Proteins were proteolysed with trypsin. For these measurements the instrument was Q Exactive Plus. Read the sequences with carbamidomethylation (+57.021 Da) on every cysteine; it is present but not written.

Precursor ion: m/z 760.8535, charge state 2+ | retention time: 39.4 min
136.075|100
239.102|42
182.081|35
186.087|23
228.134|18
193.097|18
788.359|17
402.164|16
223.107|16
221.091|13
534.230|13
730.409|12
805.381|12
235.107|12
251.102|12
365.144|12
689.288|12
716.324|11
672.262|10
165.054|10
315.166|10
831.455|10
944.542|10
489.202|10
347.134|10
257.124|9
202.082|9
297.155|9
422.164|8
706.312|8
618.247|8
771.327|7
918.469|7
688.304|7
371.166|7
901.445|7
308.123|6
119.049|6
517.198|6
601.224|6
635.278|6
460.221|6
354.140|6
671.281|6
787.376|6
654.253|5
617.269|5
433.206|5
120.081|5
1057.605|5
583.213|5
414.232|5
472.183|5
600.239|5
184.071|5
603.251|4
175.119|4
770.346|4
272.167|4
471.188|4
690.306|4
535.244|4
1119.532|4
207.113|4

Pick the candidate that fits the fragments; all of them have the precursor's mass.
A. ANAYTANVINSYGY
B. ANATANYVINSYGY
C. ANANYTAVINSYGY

The answer is C.

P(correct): 98%
Peak identities: 136.075 [immonium Y], 182.081 [y1], 184.071 [internal-NS-H2O], 186.087 [b2], 202.082 [internal-NS], 221.091 [y2-H2O], 223.107 [internal-SY-CO], 228.134 [internal-IN], 239.102 [y2], 251.102 [internal-SY], 257.124 [b3], 297.155 [internal-INS-H2O], 308.123 [internal-SYG], 315.166 [internal-INS], 347.134 [internal-NSY-H2O], 354.140 [b4-NH3], 365.144 [internal-NSY], 371.166 [b4], 402.164 [y3], 414.232 [internal-VINS], 422.164 [internal-NSYG], 471.188 [y4-H2O], 489.202 [y4], 517.198 [b5-NH3], 534.230 [b5], 617.269 [b6-H2O], 618.247 [b6-NH3], 635.278 [b6], 688.304 [b7-H2O], 689.288 [b7-NH3], 706.312 [b7], 716.324 [y6], 787.376 [b8-H2O], 788.359 [b8-NH3], 805.381 [b8], 901.445 [b9-NH3], 918.469 [b9], 1119.532 [b11]